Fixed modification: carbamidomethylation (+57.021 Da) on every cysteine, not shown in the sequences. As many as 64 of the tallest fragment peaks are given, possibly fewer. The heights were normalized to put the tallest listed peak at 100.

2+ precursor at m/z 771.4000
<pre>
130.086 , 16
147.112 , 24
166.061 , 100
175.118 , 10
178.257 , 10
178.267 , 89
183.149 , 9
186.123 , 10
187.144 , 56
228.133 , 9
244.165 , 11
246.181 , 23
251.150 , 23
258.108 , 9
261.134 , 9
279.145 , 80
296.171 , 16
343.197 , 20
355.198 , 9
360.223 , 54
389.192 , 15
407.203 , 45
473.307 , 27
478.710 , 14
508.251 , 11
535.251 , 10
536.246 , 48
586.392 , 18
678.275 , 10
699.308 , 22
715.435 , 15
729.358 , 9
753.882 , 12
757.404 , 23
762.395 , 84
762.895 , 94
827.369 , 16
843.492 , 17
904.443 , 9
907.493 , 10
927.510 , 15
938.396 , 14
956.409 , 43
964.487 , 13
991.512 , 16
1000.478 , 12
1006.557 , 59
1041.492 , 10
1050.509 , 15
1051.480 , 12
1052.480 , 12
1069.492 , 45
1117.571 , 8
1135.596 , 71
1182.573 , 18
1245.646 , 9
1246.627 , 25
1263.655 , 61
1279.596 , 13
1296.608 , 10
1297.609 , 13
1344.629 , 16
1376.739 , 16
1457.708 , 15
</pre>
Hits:
1) (+27.99)-HLQEYQELLNVK | fairly confident
Precursor mass error: -2.0 ppm; Matched intensity: 75%; Backbone bonds with an ion: 11 of 11; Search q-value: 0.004; Protein: Glial fibrillary acidic protein (GFAP, A0A2I3NFW1); Observed mass: 1540.785 Da; Residues the ladder does not order: none
Peak labels: 130.09 is y_1-NH3, 147.11 is y_1, 166.06 is b_1, 228.13 is internal LN, 246.18 is y_2, 251.15 is a_2, 258.11 is internal QE, 261.13 is b_2-H2O, 279.15 is b_2, 343.20 is y_3-NH3, 360.22 is y_3, 389.19 is b_3-H2O, 407.20 is b_3, 473.31 is y_4, 478.71 is b_7²⁺, 508.25 is a_4, 535.25 is b_8²⁺, 536.25 is b_4, 586.39 is y_5, 699.31 is b_5, 715.44 is y_6, 762.40 is precursor-H2O²⁺, 762.90 is precursor-H2O²⁺ 13C, 827.37 is b_6, 843.49 is y_7, 938.40 is b_7-H2O, 956.41 is b_7, 1006.56 is y_8, 1041.49 is a_8, 1051.48 is b_8-H2O, 1052.48 is b_8-H2O 13C, 1069.49 is b_8, 1135.60 is y_9, 1182.57 is b_9, 1245.65 is y_10-H2O, 1246.63 is y_10-NH3, 1263.66 is y_10, 1279.60 is b_10-NH3, 1296.61 is b_10, 1297.61 is b_10 13C, 1376.74 is y_11

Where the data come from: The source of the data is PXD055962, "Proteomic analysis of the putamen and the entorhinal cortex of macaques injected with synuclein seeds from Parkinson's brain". Sample conditions: organism: Papio (baboon). Protein digestion was performed with trypsin. Instrument: Orbitrap Fusion Lumos (fragmentation by HCD).